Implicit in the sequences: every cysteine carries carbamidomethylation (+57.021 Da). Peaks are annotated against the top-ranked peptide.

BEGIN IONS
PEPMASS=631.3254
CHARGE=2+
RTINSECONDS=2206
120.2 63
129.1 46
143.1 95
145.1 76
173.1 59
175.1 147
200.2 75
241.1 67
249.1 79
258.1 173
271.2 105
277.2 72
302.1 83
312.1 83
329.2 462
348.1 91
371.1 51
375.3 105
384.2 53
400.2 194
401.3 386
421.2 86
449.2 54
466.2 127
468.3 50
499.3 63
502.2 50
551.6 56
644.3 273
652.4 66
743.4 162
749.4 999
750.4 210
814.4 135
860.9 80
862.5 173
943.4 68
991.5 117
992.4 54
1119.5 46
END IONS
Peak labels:
b2: 143.1
y1: 175.1
b3: 271.2
y3-NH3: 312.1
y3: 329.2
y6++: 375.3
b4: 400.2
y4-NH3: 449.2
y4: 466.2
y5: 652.4
y6: 749.4
y6 13C: 750.4
y7: 862.5
y8: 991.5
y8 13C: 992.4
y9: 1119.5
Top candidate: AAQELPWHPGR
Match probability: 99%
Also possible: none found
Modified residues: none
Molecular formula: C57H84N18O15
Explained intensity: 56%
Backbone bonds with an ion: 8 of 10
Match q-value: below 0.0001
Organism: Mycolicibacterium smegmatis
Order not shown by the fragments: P9-G10

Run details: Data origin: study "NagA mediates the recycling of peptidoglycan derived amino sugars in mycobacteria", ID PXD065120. Sample origin: Mycolicibacterium smegmatis. Whole-cell proteomics of Mycobacterium smegmatis wild type and a nagA deletion mutant grown in 7H9 medium to mid-exponential phase. The study asks how loss of the GlcNAc-6-P deacetylase NagA changes cell wall related protein abundance. Conditions of this sample: material: whole cells; medium: Middlebrook 7H9; time: mid-exponential phase (OD600 0.8); genotype: wild type. Protein cleavage by trypsin. Spectra were acquired on Orbitrap Fusion. Low-resolution MS/MS; allow 0.5 m/z on fragment masses.